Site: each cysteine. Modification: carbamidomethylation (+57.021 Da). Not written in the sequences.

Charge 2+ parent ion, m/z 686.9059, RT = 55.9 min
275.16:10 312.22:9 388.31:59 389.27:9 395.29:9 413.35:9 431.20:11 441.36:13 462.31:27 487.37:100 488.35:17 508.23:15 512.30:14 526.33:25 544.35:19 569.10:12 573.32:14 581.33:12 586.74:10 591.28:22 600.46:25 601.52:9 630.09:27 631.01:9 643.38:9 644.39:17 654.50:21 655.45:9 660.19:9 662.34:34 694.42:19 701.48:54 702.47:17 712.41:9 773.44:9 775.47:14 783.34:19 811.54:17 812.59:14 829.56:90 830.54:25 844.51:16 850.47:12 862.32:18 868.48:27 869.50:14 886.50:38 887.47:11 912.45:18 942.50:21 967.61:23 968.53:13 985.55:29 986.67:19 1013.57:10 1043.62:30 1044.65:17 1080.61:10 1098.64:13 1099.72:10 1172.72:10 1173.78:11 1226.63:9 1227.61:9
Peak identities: [(275.16, "y2+"), (312.22, "b3-H2O+"), (388.31, "y3+"), (389.27, "y3+ M+1"), (431.20, "b4+"), (487.37, "y4+"), (488.35, "y4+ M+1"), (526.33, "b5-H2O+"), (544.35, "b5+"), (600.46, "y5+"), (601.52, "y5+ M+1"), (643.38, "y11++"), (701.48, "y6+"), (702.47, "y6+ M+1"), (773.44, "b7+"), (811.54, "y7-H2O+"), (829.56, "y7+"), (830.54, "y7+ M+1"), (868.48, "b8-H2O+"), (886.50, "b8+"), (887.47, "b8+ M+1"), (942.50, "y8+"), (967.61, "b9-H2O+"), (985.55, "b9+"), (986.67, "b9+ M+1"), (1043.62, "y9+"), (1044.65, "y9+ M+1"), (1080.61, "b10-H2O+"), (1098.64, "b10+"), (1099.72, "b10+ M+1"), (1172.72, "y10+"), (1226.63, "b11+")]
Suggested sequence: SLETLQTLVIQK (confidence 99%)
Modified residues: none | Mass error: -0.1 ppm | Backbone bonds with an ion: 11 of 11 | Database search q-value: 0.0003 | Protein: CCT-theta (TCDM_05987, V5BD32) | Residues: 133-144

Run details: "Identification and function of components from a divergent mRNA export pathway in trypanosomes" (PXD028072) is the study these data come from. Organism: Trypanosoma cruzi Dm28c. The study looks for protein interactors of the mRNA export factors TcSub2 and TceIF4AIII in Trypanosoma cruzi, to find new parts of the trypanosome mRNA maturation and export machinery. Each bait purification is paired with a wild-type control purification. The sample: strain: Dm28c; genotype: wild type. Proteins were digested with trypsin. Data were collected on LTQ Orbitrap XL ETD. Fragment masses are of low resolution, good to about 0.5 m/z.